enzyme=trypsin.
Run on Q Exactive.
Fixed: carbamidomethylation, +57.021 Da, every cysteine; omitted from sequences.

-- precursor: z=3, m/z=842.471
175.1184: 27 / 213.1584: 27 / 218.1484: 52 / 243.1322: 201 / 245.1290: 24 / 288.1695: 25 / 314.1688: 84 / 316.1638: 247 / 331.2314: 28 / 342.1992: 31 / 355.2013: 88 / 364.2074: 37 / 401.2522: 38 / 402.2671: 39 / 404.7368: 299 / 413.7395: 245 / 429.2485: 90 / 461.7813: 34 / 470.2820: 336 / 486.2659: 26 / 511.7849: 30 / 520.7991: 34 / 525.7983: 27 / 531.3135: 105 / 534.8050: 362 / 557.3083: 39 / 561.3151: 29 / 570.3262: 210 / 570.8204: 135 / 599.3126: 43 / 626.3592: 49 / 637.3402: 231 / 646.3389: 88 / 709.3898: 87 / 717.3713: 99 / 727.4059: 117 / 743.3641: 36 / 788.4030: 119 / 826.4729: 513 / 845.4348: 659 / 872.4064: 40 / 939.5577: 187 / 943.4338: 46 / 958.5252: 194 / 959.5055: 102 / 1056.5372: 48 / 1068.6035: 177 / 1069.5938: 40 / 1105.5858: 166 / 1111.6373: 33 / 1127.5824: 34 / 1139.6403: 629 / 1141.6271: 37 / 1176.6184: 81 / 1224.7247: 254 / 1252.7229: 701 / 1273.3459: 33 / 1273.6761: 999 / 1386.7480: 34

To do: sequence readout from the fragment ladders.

The 3+ precursor ion, m/z 842.471, has neutral mass 2524.391 Da.

From the C-terminus, the y series, with water plus one proton (19.018) as its origin:
y2 218.1484: +199.1306 = maybe A + K; order not shown
y3 331.2314: +113.0830 = L/I
y4 402.2671: +71.0357 = A
y5 531.3135: +129.0464 = E
y6 646.3389: +115.0254 = D
y7 717.3713: +71.0324 = A
y8 788.4030: +71.0317 = A
y9 845.4348: +57.0318 = G
y10 958.5252: +113.0904 = L/I
y11 1105.5858: +147.0606 = F
y12 1176.6184: +71.0326 = A
y13 1273.6761: +97.0577 = P
y14 1386.7480: +113.0719 = L/I
Last y ion to whole peptide (MH+): 1138.65 = a gap, not read here

b ions, from the N-terminus, starting at a proton (1.007):
b? 626.3592: +625.3519 = a gap, not read here
b? 727.4059: +101.0467 = T
b? 826.4729: +99.0670 = V
b? 939.5577: +113.0848 = L/I
b? 1068.6035: +129.0458 = E
b? 1139.6403: +71.0368 = A
b? 1252.7229: +113.0826 = L/I

Sequence with mass gaps: [625.3519]TVLEALPAFLGAADEAL[199.1306]. L is written for L/I.

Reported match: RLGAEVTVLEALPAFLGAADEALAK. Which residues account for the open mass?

RLGAEV accounts for the 625.3519 gap (calc. 625.355).
AK accounts for the 199.1306 gap (calc. 199.132).
Calculated mass 2524.390 Da; observed 2524.391 Da.

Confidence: almost certain
Assignments: internal VL = 213.1584, y2 = 218.1484, internal LE = 243.1322, internal LEA = 314.1688, internal PAF = 316.1638, y3 = 331.2314, internal VLE = 342.1992, b7-H2O^2+ = 355.2013, b7^2+ = 364.2074, y4 = 402.2671, b8-H2O^2+ = 404.7368, b8^2+ = 413.7395, internal LPAF = 429.2485, b9^2+ = 470.2820, internal PAFLG = 486.2659, b10-H2O^2+ = 525.7983, y5 = 531.3135, b10^2+ = 534.8050, internal PAFLGA = 557.3083, b11-H2O^2+ = 561.3151, b11^2+ = 570.3262, b6 = 626.3592, y13^2+ = 637.3402, y6 = 646.3389, b7-H2O = 709.3898, y7 = 717.3713, b7 = 727.4059, y8 = 788.4030, b8 = 826.4729, y9 = 845.4348, b9 = 939.5577, y10 = 958.5252, b10 = 1068.6035, y11 = 1105.5858, a11 = 1111.6373, b11 = 1139.6403, y12 = 1176.6184, a12 = 1224.7247, b12 = 1252.7229, y13 = 1273.6761, y14 = 1386.7480